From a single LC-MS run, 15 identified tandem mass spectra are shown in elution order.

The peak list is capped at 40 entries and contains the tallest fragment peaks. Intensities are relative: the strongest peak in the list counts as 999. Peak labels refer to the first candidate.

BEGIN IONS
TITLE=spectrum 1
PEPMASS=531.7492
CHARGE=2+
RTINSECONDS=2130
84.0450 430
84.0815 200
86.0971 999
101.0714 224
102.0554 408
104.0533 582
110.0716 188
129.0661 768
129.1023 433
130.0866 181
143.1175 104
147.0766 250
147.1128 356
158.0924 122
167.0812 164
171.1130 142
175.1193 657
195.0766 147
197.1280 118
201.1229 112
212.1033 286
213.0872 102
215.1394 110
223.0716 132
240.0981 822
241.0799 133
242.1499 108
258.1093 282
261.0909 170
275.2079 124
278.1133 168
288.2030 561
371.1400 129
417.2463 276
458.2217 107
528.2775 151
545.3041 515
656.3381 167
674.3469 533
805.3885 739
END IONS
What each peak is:
86.0971	immonium L/I
240.0981	b(2)-H2O+
805.3885	y(6)+
175.1193	y(1)+
104.0533	immonium M
288.2030	y(2)+
674.3469	y(5)+
545.3041	y(4)+
84.0450	immonium E-H2O
102.0554	a(1)+
258.1093	b(2)+
417.2463	y(3)+
101.0714	immonium Q
261.0909	internal-ME
656.3381	y(5)-H2O+
528.2775	y(4)-NH3+
241.0799	b(2)-NH3+
371.1400	b(3)-H2O+
158.0924	y(1)-NH3+
458.2217	y(7)-H2O++
Ranking:
1. EQMEQELR | 0.99
Modified residues: none; Formula: C42H71N13O17S; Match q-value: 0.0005; Protein's organism: Caenorhabditis elegans; Precursor neutral mass: 1061.484 Da

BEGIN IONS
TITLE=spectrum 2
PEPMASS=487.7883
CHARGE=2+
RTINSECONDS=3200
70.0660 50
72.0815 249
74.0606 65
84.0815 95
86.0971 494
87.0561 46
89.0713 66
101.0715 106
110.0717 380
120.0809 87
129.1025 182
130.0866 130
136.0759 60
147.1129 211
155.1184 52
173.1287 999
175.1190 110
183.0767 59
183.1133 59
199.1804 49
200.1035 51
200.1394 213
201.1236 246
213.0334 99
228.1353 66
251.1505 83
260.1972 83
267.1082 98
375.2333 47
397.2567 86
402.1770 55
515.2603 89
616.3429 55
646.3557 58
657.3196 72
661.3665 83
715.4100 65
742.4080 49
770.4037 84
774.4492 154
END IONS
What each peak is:
173.1287	a(2)+
86.0971	immonium L/I
110.0717	immonium H
72.0815	immonium V
201.1236	b(2)+
147.1129	y(1)+
129.1025	y(1)-H2O+
774.4492	y(6)+
130.0866	y(1)-NH3+
84.0815	immonium K-NH3
515.2603	internal-LTYH
397.2567	y(3)+
260.1972	y(2)+
661.3665	y(5)+
251.1505	internal-HL
74.0606	a(1)+
136.0759	immonium Y
183.1133	b(2)-H2O+
402.1770	internal-TYH
Ranking:
1. TVLTYHLK | 0.98
Modified residues: none; Formula: C46H75N11O12; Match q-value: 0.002; Protein's organism: Caenorhabditis elegans; Precursor neutral mass: 973.562 Da

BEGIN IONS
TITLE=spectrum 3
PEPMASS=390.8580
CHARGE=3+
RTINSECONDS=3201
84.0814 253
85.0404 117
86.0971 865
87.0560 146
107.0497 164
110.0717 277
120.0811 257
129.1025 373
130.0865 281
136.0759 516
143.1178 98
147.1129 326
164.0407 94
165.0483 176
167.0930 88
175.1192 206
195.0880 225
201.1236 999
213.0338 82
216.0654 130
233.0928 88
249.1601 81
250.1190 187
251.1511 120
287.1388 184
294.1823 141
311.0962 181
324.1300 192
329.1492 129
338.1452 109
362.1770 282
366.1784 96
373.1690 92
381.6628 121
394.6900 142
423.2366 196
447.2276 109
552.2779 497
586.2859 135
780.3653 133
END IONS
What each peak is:
86.0971	immonium L/I
136.0759	immonium Y
129.1025	y(1)-H2O+
147.1129	y(1)+
362.1770	y(5)++
130.0865	y(1)-NH3+
110.0717	immonium H
120.0811	immonium F
84.0814	immonium K-NH3
195.0880	internal-GH
324.1300	internal-GHE
250.1190	a(2)+
87.0560	a(1)+
294.1823	y(2)+
586.2859	y(4)+
780.3653	y(6)+
447.2276	y(7)++
167.0930	internal-GH-CO
Ranking:
1. NYIGHEYFK | 0.99
Modified residues: none; Formula: C56H75N13O15; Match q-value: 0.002; Protein's organism: Caenorhabditis elegans; Precursor neutral mass: 1169.552 Da

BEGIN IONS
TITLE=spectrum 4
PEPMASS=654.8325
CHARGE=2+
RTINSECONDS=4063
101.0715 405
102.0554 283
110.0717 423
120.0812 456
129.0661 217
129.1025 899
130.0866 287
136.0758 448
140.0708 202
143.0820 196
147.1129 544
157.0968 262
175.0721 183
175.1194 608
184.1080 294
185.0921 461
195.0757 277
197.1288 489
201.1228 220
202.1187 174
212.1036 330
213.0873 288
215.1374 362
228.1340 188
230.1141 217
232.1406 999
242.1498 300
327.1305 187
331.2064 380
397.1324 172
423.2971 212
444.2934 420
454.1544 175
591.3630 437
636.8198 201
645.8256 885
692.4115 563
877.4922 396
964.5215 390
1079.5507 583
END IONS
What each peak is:
232.1406	y(2)+
129.1025	internal-VG-CO
645.8256	precursor-H2O++
175.1194	y(1)+
1079.5507	y(10)+
692.4115	y(6)+
120.0812	immonium F
591.3630	y(5)+
444.2934	y(4)+
101.0715	a(1)+
877.4922	y(8)+
964.5215	y(9)+
331.2064	y(3)+
212.1036	b(2)-H2O+
213.0873	b(2)-NH3+
157.0968	internal-VG
230.1141	b(2)+
327.1305	b(3)-H2O+
202.1187	a(2)+
Ranking:
1. QTDSGQTFLVGR | 0.99
Modified residues: none; Formula: C55H89N17O20; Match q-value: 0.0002; Protein's organism: Caenorhabditis elegans; Precursor neutral mass: 1307.650 Da

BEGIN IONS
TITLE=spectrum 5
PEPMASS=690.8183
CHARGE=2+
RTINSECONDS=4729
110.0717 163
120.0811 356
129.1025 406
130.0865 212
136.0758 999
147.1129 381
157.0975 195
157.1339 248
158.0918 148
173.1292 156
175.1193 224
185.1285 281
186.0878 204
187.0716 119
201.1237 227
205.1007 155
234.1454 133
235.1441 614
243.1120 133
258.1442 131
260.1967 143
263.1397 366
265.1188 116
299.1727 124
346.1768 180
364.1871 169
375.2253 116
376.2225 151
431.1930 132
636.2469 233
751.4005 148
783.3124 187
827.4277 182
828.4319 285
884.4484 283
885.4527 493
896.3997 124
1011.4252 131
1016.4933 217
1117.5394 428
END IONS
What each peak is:
129.1025	y(1)-H2O+
147.1129	y(1)+
120.0811	immonium F
185.1285	b(2)+
157.1339	a(2)+
636.2469	y(6)+
130.0865	y(1)-NH3+
783.3124	y(7)+
234.1454	y(2)+
1011.4252	y(9)+
896.3997	y(8)+
299.1727	b(3)+
Ranking:
1. IANADLFGDDDSK | 0.99
Modified residues: none; Formula: C58H89N15O24; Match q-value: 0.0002; Protein's organism: Caenorhabditis elegans; Precursor neutral mass: 1379.622 Da

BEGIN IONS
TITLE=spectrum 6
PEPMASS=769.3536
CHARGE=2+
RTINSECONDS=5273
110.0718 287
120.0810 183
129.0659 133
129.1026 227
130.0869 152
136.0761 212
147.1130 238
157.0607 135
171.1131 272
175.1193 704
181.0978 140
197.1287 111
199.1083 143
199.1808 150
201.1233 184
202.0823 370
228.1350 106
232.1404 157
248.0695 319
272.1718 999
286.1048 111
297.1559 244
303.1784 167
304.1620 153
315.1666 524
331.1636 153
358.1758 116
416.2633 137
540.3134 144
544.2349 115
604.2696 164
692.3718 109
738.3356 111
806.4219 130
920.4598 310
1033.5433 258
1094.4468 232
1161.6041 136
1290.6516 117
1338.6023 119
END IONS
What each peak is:
175.1193	y(1)+
248.0695	b(2)+
920.4598	y(8)+
1033.5433	y(9)+
120.0810	immonium F
303.1784	y(3)+
232.1404	y(2)+
416.2633	y(4)+
1161.6041	y(10)+
806.4219	y(7)+
1290.6516	y(11)+
692.3718	y(6)+
Ranking:
1. SC(cam)EQLNNFELAGR | 0.90
Modified residues: carbamidomethylation on C2; Formula: C63H100N20O23S; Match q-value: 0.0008; Protein's organism: Caenorhabditis elegans; Precursor neutral mass: 1536.693 Da

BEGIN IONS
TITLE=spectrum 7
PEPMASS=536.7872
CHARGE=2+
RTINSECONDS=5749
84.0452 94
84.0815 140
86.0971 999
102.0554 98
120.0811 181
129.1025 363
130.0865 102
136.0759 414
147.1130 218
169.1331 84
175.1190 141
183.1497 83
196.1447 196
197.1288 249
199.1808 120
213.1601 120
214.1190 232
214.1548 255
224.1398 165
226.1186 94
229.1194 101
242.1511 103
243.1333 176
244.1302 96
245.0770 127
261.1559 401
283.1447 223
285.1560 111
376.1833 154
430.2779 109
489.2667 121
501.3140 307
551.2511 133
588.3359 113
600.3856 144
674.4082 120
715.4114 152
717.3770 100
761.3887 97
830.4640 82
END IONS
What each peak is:
86.0971	immonium L/I
501.3140	y(5)+
715.4114	y(7)+
600.3856	y(6)+
175.1190	y(1)+
245.0770	b(2)+
430.2779	y(4)+
102.0554	a(1)+
84.0452	immonium E-H2O
Ranking:
1. EDLDVAALAR | 0.99
Modified residues: none; Formula: C45H77N13O17; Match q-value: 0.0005; Protein's organism: Caenorhabditis elegans; Precursor neutral mass: 1071.560 Da
Likely interfering peptide: QLLEVLDNK [z=2] - y(1)+ 147.1130, b(2)+ 242.1511, y(2)+ 261.1559, y(3)+ 376.1833, y(4)+ 489.2667, y(5)+ 588.3359, y(6)+ 717.3770, y(7)+ 830.4640

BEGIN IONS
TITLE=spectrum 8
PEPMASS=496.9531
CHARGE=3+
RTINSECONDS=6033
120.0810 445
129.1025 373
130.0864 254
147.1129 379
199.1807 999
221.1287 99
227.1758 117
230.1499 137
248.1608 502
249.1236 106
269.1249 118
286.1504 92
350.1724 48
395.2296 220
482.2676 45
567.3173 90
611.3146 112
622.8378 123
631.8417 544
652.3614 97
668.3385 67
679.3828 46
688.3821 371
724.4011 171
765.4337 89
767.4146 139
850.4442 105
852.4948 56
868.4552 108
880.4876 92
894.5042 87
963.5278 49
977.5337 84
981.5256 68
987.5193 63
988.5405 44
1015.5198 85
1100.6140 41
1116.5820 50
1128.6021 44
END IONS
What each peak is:
199.1807	a(2)+
631.8417	y(11)++
248.1608	y(2)+
120.0810	immonium F
147.1129	y(1)+
129.1025	y(1)-H2O+
688.3821	y(12)++
130.0864	y(1)-NH3+
395.2296	y(3)+
724.4011	b(6)+
230.1499	y(2)-H2O+
622.8378	y(11)-H2O++
227.1758	b(2)+
249.1236	internal-TF
221.1287	internal-TF-CO
652.3614	y(6)+
286.1504	internal-ER
880.4876	y(8)+
567.3173	y(10)++
894.5042	b(8)+
977.5337	y(9)+
350.1724	internal-TFT
679.3828	y(12)-H2O++
Ranking:
1. LIERPDLGVTFTK | 0.99
Modified residues: none; Formula: C68H113N17O20; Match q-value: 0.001; Protein's organism: Caenorhabditis elegans; Precursor neutral mass: 1487.837 Da

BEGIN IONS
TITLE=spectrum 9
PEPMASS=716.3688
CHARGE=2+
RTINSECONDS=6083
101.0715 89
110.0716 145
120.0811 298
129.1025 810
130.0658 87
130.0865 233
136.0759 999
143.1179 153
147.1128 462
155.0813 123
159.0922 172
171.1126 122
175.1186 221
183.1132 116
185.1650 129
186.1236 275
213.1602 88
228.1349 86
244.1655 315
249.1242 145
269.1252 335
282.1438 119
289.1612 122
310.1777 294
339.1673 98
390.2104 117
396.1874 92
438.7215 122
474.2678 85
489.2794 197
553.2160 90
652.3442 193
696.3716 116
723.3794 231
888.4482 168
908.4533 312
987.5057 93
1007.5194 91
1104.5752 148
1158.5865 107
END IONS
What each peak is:
136.0759	immonium Y
129.1025	y(1)-H2O+
147.1128	y(1)+
908.4533	y(7)+
310.1777	y(2)+
130.0865	y(1)-NH3+
652.3442	y(12)-NH3++
159.0922	immonium W
282.1438	b(3)+
183.1132	a(2)+
696.3716	y(5)+
339.1673	b(4)+
396.1874	b(5)+
101.0715	immonium Q
228.1349	internal-VAG
Ranking:
1. (pyro)-QVAGGKPDWSLYK | 0.99
Modified residues: cyclisation to pyroglutamate on the N-terminus; Formula: C67H98N16O19; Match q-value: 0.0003; Protein's organism: Caenorhabditis elegans; Precursor neutral mass: 1430.723 Da

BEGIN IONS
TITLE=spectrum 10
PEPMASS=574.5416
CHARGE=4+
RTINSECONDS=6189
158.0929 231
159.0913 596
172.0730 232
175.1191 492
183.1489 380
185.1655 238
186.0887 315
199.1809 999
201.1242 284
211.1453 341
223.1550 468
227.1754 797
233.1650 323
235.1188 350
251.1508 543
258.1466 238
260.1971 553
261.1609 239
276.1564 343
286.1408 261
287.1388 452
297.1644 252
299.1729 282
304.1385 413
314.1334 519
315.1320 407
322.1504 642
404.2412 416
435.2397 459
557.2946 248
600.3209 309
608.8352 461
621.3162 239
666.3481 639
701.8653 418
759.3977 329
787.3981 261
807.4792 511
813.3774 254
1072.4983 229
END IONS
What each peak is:
322.1504	b(3)+
666.3481	y(11)++
159.0913	immonium W
260.1971	y(2)+
608.8352	y(10)++
435.2397	b(4)+
701.8653	y(12)++
304.1385	b(3)-H2O+
315.1320	internal-ADQ
600.3209	y(10)-NH3++
787.3981	y(14)++
621.3162	b(5)+
Ranking:
1. SPHIWTGNADQEDRVESLIK | 0.90
Modified residues: none; Formula: C99H155N29O34; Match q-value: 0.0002; Protein's organism: Caenorhabditis elegans; Precursor neutral mass: 2294.137 Da

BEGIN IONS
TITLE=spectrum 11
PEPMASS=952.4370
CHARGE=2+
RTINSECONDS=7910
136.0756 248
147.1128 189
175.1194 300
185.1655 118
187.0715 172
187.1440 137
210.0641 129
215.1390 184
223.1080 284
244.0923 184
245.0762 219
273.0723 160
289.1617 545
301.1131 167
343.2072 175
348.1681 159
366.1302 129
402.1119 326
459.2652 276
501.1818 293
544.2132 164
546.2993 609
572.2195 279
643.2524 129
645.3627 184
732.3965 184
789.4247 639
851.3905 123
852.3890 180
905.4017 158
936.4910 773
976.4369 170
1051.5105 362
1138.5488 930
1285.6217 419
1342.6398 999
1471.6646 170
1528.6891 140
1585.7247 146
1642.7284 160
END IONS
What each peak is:
1342.6398	y(14)+
1138.5488	y(12)+
936.4910	y(10)+
789.4247	y(9)+
546.2993	y(6)+
289.1617	y(3)+
1285.6217	y(13)+
1051.5105	y(11)+
175.1194	y(1)+
459.2652	y(5)+
244.0923	internal-GGE
645.3627	y(7)+
732.3965	y(8)+
187.0715	internal-GE
1471.6646	y(15)+
301.1131	internal-GGGE
544.2132	b(7)-H2O+
1642.7284	y(18)+
1585.7247	y(17)+
1528.6891	y(16)+
Ranking:
1. GGFGGGEGFSDFGSVSGLGGR | 0.99
Modified residues: none; Formula: C82H118N24O29; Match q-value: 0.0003; Protein's organism: Caenorhabditis elegans; Precursor neutral mass: 1902.859 Da

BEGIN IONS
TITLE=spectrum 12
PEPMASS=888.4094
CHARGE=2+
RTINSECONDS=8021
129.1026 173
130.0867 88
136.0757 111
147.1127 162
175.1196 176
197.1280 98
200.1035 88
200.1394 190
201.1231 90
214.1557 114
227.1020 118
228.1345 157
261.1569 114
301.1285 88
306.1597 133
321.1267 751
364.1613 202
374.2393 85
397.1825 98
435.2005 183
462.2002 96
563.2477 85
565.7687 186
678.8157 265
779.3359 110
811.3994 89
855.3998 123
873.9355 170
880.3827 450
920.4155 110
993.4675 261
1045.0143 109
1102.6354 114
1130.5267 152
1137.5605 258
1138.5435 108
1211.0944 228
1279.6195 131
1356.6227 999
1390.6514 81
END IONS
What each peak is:
1356.6227	y(12)+
321.1267	b(2)+
880.3827	y(8)+
678.8157	y(12)++
993.4675	y(9)+
364.1613	internal-PEH
565.7687	y(10)++
435.2005	y(3)+
175.1196	y(1)+
1130.5267	y(10)+
306.1597	y(2)+
227.1020	internal-PE
779.3359	y(7)+
197.1280	internal-VP
Ranking:
1. (ac)-MFVPEHITATGDEMR | 0.99
Modified residues: acetylation on the N-terminus; Formula: C76H118N20O25S2; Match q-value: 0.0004; Protein's organism: Caenorhabditis elegans; Precursor neutral mass: 1774.804 Da

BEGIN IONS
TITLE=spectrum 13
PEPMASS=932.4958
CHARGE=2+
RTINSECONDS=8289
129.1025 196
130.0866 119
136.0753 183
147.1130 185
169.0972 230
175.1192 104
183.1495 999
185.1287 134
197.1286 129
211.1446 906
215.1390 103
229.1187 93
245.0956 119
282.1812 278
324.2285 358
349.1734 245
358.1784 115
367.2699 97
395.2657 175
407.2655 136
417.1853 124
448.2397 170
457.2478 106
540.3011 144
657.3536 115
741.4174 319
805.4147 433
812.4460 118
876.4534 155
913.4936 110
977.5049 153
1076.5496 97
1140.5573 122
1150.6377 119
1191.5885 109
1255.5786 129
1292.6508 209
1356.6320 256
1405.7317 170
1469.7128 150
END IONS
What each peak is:
805.4147	y(7)+
324.2285	internal-PIL
741.4174	y(7)-CH4SO+
282.1812	b(3)+
1356.6320	y(12)+
349.1734	y(3)+
129.1025	y(1)-H2O+
147.1130	y(1)+
136.0753	immonium Y
395.2657	b(4)+
448.2397	y(4)+
1405.7317	y(13)-CH4SO+
876.4534	y(8)+
977.5049	y(9)+
1469.7128	y(13)+
540.3011	internal-PILTD
185.1287	b(2)+
1255.5786	y(11)+
1140.5573	y(10)+
130.0866	y(1)-NH3+
358.1784	internal-PM(ox)I
913.4936	y(9)-CH4SO+
1191.5885	y(11)-CH4SO+
457.2478	internal-PM(ox)IV
367.2699	a(4)+
Ranking:
1. IAPILTDYTAPM(ox)IVSDK | 0.99
Modified residues: oxidation on M12; Formula: C84H138N18O27S; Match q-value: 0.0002; Protein's organism: Caenorhabditis elegans; Precursor neutral mass: 1862.977 Da

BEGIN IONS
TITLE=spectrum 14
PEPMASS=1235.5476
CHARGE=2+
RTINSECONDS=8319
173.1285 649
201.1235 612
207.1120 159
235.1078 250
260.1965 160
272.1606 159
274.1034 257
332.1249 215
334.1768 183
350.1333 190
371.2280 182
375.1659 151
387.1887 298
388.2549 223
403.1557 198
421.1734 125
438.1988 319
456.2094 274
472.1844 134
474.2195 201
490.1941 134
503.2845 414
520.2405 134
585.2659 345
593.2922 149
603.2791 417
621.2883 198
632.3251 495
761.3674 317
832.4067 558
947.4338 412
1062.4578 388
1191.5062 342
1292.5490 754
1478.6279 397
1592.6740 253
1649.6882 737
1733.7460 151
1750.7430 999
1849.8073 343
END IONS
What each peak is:
1750.7430	y(15)+
1292.5490	y(11)+
1649.6882	y(14)+
173.1285	a(2)+
201.1235	b(2)+
832.4067	y(7)+
632.3251	y(5)+
603.2791	b(6)-H2O+
503.2845	y(4)+
947.4338	y(8)+
1478.6279	y(12)+
1062.4578	y(9)+
1849.8073	y(16)+
1191.5062	y(10)+
761.3674	y(6)+
387.1887	b(4)+
456.2094	b(5)-H2O+
274.1034	internal-ADS
1592.6740	y(13)+
235.1078	internal-SF
388.2549	y(3)+
332.1249	internal-DSF-H2O
474.2195	b(5)+
621.2883	b(6)+
350.1333	internal-DSF
334.1768	internal-SFV
371.2280	y(3)-NH3+
260.1965	y(2)+
272.1606	b(3)+
207.1120	internal-SF-CO
593.2922	a(6)+
421.1734	internal-ADSF
Ranking:
1. SIADSFVTGNWTEDDAEEDQLK | 0.99
Modified residues: none; Formula: C105H156N26O43; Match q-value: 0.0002; Protein's organism: Caenorhabditis elegans; Precursor neutral mass: 2469.081 Da

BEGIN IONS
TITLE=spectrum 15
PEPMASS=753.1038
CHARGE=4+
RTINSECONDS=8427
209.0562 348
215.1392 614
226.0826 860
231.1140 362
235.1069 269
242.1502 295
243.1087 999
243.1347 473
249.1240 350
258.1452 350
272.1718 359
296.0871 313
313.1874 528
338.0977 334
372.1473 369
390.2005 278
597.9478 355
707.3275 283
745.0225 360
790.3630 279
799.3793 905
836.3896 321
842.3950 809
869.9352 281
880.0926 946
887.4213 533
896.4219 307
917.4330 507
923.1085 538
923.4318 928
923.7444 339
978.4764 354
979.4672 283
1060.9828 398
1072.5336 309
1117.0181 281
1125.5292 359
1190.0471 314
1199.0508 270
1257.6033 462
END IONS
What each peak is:
243.1087	b(2)+
880.0926	y(21)+++
799.3793	y(19)+++
226.0826	b(2)-NH3+
842.3950	y(20)+++
215.1392	internal-EL-CO
923.1085	y(22)+++
887.4213	y(14)-H2O++
243.1347	internal-EL
372.1473	b(3)+
745.0225	y(18)+++
597.9478	y(14)+++
258.1452	y(2)-H2O+
1190.0471	y(19)-NH3++
896.4219	y(14)++
707.3275	y(17)+++
1117.0181	y(18)++
390.2005	y(3)+
Ranking:
1. NQELEYIVNDMRDRLSEEEQQNEK | 0.90
Modified residues: none; Formula: C123H197N37O49S; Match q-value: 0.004; Protein's organism: Caenorhabditis elegans; Precursor neutral mass: 3008.386 Da

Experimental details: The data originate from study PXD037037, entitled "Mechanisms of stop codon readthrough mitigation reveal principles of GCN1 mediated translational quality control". Species listed for the study: Caenorhabditis elegans and Homo sapiens. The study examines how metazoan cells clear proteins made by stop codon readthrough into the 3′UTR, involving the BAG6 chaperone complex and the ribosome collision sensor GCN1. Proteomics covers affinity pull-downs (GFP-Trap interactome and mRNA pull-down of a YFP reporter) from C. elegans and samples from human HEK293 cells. The enzyme used for digestion was trypsin. Spectra were acquired by HCD fragmentation; the instrument was Q Exactive HF.